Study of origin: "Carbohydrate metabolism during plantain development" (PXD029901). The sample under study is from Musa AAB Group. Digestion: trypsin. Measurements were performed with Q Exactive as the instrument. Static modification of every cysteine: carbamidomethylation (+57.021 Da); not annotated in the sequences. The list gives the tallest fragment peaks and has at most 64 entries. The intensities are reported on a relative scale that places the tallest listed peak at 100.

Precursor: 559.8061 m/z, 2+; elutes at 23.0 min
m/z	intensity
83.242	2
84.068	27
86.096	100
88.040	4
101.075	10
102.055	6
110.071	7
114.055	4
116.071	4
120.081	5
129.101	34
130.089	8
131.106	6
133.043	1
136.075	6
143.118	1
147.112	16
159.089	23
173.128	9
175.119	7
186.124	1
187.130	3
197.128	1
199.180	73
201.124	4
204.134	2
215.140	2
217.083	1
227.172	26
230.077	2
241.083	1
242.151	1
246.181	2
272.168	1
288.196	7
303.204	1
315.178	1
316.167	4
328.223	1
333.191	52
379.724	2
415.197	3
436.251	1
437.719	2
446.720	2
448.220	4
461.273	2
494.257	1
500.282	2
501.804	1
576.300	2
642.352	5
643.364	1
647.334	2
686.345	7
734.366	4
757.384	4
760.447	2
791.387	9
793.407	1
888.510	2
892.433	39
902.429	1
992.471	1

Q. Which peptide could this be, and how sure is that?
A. LITGSADQSVK
ID confidence: 99%

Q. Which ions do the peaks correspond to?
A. y1 +K = 147.11, y2 +V = 246.18, y4 +QS = 461.27, y5 +D = 576.30, y6 +A = 647.33, y7 +S = 734.37, y8 +G = 791.39, y9 +T = 892.43, y9^2+ = 446.72, b2 +LI = 227.17, b3 +T = 328.22, y1-18 = 129.10, y9-18^2+ = 437.72, y10-18^2+ = 494.26, a2 = 199.18, IT-18 internal = 197.13, IT internal = 215.14, immonium L/I = 86.10, immonium D = 88.04

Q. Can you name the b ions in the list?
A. b2 and b3.

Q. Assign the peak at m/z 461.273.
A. That peak, m/z 461.273, is y4: the last 4 residues (QSVK), charge 1+.

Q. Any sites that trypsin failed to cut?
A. None.